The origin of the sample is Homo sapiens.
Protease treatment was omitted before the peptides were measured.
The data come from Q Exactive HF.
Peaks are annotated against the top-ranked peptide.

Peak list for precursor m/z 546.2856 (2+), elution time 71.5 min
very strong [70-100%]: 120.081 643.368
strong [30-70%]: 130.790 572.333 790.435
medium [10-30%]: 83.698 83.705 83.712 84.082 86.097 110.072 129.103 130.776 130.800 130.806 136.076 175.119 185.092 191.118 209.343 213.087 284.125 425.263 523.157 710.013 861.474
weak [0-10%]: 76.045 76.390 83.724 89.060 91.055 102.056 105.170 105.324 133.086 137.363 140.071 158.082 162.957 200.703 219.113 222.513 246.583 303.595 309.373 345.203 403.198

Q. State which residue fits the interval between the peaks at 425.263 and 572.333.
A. Difference 147.070, in line with phenylalanine (F) (residue mass 147.068).

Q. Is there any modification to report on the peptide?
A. No.

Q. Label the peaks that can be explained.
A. imm(L/I) at 86.097 | a1 at 102.056 | imm(H) at 110.072 | imm(F) at 120.081 | y1 at 175.119 | internal AF-CO at 191.118 | b2-H2O at 213.087 | internal AF at 219.113 | b3-H2O at 284.125 | y3 at 425.263 | y4 at 572.333 | y5 at 643.368 | y6 at 790.435 | y7 at 861.474

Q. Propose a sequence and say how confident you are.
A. ETAFAFHLR
Confidence: 99%